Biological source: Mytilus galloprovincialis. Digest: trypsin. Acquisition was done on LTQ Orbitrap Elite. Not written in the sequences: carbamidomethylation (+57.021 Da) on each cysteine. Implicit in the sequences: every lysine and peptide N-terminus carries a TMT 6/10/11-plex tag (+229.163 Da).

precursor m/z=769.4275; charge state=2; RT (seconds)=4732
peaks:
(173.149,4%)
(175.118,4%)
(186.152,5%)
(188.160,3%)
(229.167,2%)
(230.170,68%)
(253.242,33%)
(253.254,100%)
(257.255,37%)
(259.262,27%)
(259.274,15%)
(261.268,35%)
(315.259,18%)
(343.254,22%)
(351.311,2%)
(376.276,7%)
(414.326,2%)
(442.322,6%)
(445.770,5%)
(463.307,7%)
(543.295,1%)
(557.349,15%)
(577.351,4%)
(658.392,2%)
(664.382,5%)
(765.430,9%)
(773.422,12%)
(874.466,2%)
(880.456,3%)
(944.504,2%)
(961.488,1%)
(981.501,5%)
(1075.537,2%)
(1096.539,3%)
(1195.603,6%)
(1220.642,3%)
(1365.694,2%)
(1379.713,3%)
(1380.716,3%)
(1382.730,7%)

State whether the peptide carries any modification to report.
No, nothing to report.

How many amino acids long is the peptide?
Residues: 10.

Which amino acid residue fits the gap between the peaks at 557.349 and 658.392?
The match is threonine (T): gap 101.043, residue mass 101.048.

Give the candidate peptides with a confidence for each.
IVDTDTSNSK
Confidence: confident

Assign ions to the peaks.
whole tag = 230.170 | a1 = 315.259 | b1 = 343.254 | y1 = 376.276 | a2 = 414.326 | b2 = 442.322 | y2 = 463.307 | b3 = 557.349 | y3 = 577.351 | b4 = 658.392 | y4 = 664.382 | y5 = 765.430 | b5 = 773.422 | b6 = 874.466 | y6 = 880.456 | y7 = 981.501 | b8 = 1075.537 | y8 = 1096.539 | y9 = 1195.603